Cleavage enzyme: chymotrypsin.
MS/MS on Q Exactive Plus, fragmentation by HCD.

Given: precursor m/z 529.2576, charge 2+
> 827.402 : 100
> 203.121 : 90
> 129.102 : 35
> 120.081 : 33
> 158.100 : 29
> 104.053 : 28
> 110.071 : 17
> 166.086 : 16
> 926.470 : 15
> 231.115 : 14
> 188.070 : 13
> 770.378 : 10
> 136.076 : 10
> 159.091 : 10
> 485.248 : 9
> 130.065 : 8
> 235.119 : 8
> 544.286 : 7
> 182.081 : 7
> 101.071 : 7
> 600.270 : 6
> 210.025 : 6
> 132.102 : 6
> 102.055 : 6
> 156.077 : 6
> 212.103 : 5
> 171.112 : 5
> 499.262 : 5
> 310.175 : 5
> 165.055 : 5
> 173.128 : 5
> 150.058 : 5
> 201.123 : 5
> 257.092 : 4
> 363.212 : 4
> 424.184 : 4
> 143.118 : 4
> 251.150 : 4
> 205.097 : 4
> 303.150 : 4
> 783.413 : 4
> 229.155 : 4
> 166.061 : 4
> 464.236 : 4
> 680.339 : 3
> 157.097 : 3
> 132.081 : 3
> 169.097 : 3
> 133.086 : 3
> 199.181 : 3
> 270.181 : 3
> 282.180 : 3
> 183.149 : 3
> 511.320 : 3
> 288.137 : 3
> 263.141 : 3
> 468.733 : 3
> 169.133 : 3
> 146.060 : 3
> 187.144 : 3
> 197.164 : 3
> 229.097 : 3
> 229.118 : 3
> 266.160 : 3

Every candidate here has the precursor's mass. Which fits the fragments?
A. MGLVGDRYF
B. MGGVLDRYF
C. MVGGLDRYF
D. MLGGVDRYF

Answer: C, MVGGLDRYF. How many b and y ions match? 4 for A, 4 for B, 8 for C and 4 for D.

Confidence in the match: 99%
Fragment ions:
| m/z | ion |
|---|---|
| 827.402 | y7 |
| 203.121 | a2 |
| 129.102 | internal VG-28 |
| 120.081 | Imm-F |
| 104.053 | Imm-M |
| 166.086 | y1 |
| 926.470 | y8 |
| 231.115 | b2 |
| 770.378 | y6 |
| 136.076 | Imm-Y |
| 485.248 | y3 |
| 600.270 | y4 |
| 171.112 | internal GL |
| 201.123 | internal LD-28 |
| 143.118 | internal GL-28 |
| 157.097 | internal VG |
| 288.137 | b3 |
| 229.118 | internal LD |